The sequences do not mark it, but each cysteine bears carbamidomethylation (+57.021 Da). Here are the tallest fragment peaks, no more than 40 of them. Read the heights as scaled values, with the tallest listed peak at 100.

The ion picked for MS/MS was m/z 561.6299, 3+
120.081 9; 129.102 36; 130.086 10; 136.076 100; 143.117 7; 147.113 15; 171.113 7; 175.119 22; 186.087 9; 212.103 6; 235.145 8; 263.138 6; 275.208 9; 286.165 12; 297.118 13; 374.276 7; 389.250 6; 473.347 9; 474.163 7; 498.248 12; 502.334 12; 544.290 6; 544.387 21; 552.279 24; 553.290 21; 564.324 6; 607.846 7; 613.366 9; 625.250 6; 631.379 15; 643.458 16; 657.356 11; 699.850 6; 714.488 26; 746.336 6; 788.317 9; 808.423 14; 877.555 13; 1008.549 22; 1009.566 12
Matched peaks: 147.113 = y1 +K | 275.208 = y2 +K | 374.276 = y3 +V | 473.347 = y4 +V | 544.387 = y5 +A | 643.458 = y6 +V | 714.488 = y7 +A | 877.555 = y8 +Y | 564.324 = y10(2+) +SY | 607.846 = y11(2+) +S | 212.103 = b2 +NP | 129.102 = y1-18 | 130.086 = y1-17 | 625.250 = b7-18 | 788.317 = b8-18 | 143.117 = internal AV-28 | 171.113 = internal AV | 136.076 = Y immonium
Assignment: NPGEASSYYAVAVVKK
How sure: 99%
Calculated monoisotopic mass: 1681.8675 Da
Bonds covered: 11 of 15
Precursor neutral mass: 1681.868 Da
Termini: one end was not made by the enzyme
Residues the ladder does not order: N1-P2, G3-A5, S7-Y8

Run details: The sample is from Dicentrarchus labrax. Conditions of this sample: material: blood serum. Protein cleavage by trypsin. Data acquired on Orbitrap Exploris 480.